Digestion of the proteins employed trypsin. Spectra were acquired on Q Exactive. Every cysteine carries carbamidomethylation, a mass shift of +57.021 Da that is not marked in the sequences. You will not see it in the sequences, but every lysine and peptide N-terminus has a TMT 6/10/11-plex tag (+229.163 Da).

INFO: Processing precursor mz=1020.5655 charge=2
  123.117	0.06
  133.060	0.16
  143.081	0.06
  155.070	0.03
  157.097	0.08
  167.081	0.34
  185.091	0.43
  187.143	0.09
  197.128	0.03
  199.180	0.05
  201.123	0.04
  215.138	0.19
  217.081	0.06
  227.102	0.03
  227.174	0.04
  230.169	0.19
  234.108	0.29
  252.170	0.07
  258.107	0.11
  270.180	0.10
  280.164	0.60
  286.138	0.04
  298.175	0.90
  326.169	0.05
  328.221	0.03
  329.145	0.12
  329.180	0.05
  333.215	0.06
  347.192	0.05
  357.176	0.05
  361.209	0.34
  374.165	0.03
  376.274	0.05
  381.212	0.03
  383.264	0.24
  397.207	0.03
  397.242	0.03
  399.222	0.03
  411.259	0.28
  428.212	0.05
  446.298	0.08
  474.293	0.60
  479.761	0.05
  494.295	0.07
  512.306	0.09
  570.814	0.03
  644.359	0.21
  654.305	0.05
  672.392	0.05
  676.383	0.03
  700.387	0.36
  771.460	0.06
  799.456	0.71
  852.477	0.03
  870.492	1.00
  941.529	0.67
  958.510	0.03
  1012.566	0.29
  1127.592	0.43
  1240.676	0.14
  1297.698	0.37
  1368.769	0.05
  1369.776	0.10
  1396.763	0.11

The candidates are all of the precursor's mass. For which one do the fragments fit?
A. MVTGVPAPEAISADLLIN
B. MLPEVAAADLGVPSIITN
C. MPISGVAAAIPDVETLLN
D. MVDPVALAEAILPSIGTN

B fits best.

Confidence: very strong
Peak assignments: 133.06 is y(1) | 143.08 is int(AA) | 157.10 is int(GV) | 167.08 is int(PS-H2O) | 185.09 is int(PS) | 187.14 is int(IT-CO) | 197.13 is int(VP) | 199.18 is int(II-CO) | 201.12 is int(SI) | 215.14 is int(IT) | 217.08 is y(2)-NH3 | 227.10 is int(PE) | 227.17 is int(II) | 230.17 is intact tag | 234.11 is y(2) | 258.11 is int(AAD) | 270.18 is int(LGV) | 280.16 is int(PSI-H2O) | 286.14 is int(DLG) | 298.18 is int(PSI) | 326.17 is int(PEV) | 328.22 is int(IIT) | 329.15 is int(AAAD) | 329.18 is y(3)-H2O | 333.22 is a(1) | 347.19 is y(3) | 357.18 is int(ADLG) | 361.21 is b(1) | 397.21 is int(PEVA) | 397.24 is int(VPSI) | 411.26 is int(PSII) | 446.30 is a(2) | 474.29 is b(2) | 512.31 is int(PSIIT) | 644.36 is y(6) | 672.39 is a(4) | 700.39 is b(4) | 771.46 is a(5) | 799.46 is b(5) | 852.48 is b(6)-H2O | 870.49 is b(6) | 941.53 is b(7) | 1012.57 is b(8) | 1127.59 is b(9) | 1240.68 is b(10) | 1297.70 is b(11) | 1368.77 is a(12) | 1396.76 is b(12)